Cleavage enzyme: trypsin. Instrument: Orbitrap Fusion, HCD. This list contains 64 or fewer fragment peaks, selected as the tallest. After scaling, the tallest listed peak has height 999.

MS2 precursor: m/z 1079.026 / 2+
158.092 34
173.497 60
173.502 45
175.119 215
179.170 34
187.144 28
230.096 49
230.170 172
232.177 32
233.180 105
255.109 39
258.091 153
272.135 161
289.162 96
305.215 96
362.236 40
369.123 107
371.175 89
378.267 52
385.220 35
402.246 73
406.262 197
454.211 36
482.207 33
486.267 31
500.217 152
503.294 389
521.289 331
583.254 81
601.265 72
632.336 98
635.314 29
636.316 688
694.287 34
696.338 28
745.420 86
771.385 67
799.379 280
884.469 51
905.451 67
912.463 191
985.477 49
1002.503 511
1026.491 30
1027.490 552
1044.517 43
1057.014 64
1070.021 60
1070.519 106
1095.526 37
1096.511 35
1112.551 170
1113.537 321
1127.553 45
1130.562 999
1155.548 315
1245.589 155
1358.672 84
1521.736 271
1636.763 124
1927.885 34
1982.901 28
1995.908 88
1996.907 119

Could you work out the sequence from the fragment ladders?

The precursor m/z of 1079.026 at charge 2+ translates to a neutral mass of 2156.037 Da.

The y series is read from the C-terminus and starts from water plus a proton (19.018):
y1 175.119: +156.101 = R
y2 289.162: +114.043 = N
y3 402.246: +113.084 = L/I
y4 503.294: +101.048 = T
y5 632.336: +129.042 = E
y6 745.420: +113.084 = L/I
y7 905.451: +160.031 = C(+57.02)
y8 1002.503: +97.052 = P
y9 1130.562: +128.059 = Q
y10 1245.589: +115.027 = D
y11 1358.672: +113.083 = L/I
y12 1521.736: +163.064 = Y
y13 1636.763: +115.027 = D
End of the y ladder to MH+: 520.28 = tentatively D + T, or E + S, after taking off the terminal +304.21, order unknown

The b ladder begins at 1.007 (a proton) and is read from the N-terminus:
b1 406.262: +405.255 = T with the terminal +304.21
b2 521.289: +115.027 = D
b3 636.316: +115.027 = D
b4 799.379: +163.063 = Y
b5 912.463: +113.084 = L/I
b6 1027.490: +115.027 = D
b7 1155.548: +128.058 = Q

Peptide: (tmtpro)-TDDYLDQPC(cam)LETINR | calculated mass: 2156.038 Da. Telling L from I takes more than these masses.

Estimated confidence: almost certain
Matched peaks:
m/z 1130.562: y9
m/z 636.316: b3
m/z 1027.490: b6
m/z 1002.503: y8
m/z 503.294: y4
m/z 521.289: b2
m/z 1113.537: y9-NH3
m/z 1155.548: b7
m/z 799.379: b4
m/z 1521.736: y12
m/z 175.119: y1
m/z 406.262: b1
m/z 912.463: b5
m/z 1112.551: y9-H2O
m/z 272.135: y2-NH3
m/z 1245.589: y10
m/z 258.091: PC(cam) internal
m/z 500.217: PC(cam)LE internal
m/z 1636.763: y13
m/z 1070.519: parent-NH3^2
m/z 632.336: y5
m/z 289.162: y2
m/z 305.215: intact tag
m/z 371.175: PC(cam)L internal
m/z 745.420: y6
m/z 1358.672: y11
m/z 402.246: y3
m/z 601.265: PC(cam)LET internal
m/z 905.451: y7
m/z 771.385: a4
m/z 1070.021: parent-H2O^2
m/z 378.267: a1
m/z 884.469: a5
m/z 985.477: y8-NH3
m/z 230.096: PC(cam)-CO internal
m/z 1127.553: a7
m/z 385.220: y3-NH3
m/z 158.092: y1-NH3
m/z 486.267: y4-NH3